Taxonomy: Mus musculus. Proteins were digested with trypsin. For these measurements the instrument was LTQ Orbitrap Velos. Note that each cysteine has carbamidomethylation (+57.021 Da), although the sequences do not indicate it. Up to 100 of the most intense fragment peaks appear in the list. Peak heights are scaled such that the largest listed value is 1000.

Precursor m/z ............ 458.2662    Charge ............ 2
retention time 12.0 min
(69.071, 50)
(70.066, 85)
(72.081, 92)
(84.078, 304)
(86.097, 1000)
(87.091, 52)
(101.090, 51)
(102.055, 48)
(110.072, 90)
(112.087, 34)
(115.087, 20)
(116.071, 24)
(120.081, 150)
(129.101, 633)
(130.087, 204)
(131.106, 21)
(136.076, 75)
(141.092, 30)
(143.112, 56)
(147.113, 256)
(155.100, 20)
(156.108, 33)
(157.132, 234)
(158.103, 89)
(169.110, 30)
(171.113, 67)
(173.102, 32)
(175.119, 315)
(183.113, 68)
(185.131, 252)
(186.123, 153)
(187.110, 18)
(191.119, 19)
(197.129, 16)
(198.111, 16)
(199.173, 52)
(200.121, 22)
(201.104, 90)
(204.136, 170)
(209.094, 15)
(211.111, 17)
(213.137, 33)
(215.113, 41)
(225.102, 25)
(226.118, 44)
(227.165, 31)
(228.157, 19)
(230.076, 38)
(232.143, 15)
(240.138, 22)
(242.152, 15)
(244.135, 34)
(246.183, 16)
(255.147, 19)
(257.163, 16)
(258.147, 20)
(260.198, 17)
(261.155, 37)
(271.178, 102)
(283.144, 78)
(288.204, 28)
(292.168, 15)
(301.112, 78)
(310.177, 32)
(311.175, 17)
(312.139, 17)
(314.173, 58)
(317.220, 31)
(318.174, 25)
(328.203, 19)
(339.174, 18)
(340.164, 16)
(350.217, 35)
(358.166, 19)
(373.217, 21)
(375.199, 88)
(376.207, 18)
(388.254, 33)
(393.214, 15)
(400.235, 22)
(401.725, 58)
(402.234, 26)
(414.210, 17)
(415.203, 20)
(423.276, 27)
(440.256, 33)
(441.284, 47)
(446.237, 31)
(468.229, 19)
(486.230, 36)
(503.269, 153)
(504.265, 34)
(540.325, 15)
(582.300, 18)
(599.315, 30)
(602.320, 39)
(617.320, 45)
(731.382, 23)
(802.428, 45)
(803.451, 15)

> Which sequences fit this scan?
IGKNDAIGK
Confidence: 99%

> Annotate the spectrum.
86.097 L/I immonium, 129.101 y1-18, 130.087 y1-17, 147.113 y1, 171.113 b2, 186.123 y2-18, 187.110 y2-17, 204.136 y2, 242.152 int(AIG), 317.220 y3, 373.217 y7^2, 376.207 b8-18^2, 388.254 y4, 393.214 y8-17^2, 401.725 y8^2, 599.315 b6, 617.320 y6, 802.428 y8